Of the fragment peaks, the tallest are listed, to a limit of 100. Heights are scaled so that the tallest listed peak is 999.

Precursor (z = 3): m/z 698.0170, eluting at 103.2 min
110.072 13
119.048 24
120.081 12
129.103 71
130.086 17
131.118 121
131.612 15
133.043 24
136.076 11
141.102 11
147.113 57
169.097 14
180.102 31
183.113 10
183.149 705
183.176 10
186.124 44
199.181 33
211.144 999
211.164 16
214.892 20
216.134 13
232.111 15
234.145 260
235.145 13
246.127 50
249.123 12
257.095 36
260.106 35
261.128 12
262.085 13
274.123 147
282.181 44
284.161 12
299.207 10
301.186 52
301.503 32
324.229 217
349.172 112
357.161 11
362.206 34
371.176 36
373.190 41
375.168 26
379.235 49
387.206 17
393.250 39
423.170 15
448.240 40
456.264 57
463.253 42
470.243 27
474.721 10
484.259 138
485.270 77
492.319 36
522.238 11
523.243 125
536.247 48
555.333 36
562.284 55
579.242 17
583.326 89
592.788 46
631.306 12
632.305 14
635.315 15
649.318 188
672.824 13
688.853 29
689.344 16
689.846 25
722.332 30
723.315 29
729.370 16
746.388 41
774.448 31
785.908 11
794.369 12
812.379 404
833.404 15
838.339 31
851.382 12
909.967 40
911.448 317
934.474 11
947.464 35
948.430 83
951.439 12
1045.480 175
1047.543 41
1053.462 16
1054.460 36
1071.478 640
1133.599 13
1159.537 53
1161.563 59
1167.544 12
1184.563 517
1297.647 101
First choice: LC(+57.02)TFILK(+57.02)NPPESGDTGTGK
Certainty: 0.40
Competing matches: something unlisted (0.60)
Assignments:
147.113,y1
362.206,y4
463.253,y5
722.332,y8
851.382,y9
948.430,y10
474.721,y10++
1045.480,y11
523.243,y11++
1159.537,y12
672.824,y13++
785.908,y15++
909.967,y17++
274.123,b2
375.168,b3
522.238,b4
635.315,b5
729.370,b12++
129.103,y1-H2O
130.086,y1-NH3
186.124,y2-H2O
357.161,b3-H2O
246.127,a2
120.081,Imm-F
133.043,Imm-C(cam)

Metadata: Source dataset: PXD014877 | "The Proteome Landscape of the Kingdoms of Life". The sample: organism: Gallus gallus; fraction: high-pH fraction 7. Protease for the digest: trypsin. The spectra come from Q Exactive, and fragmentation was by HCD.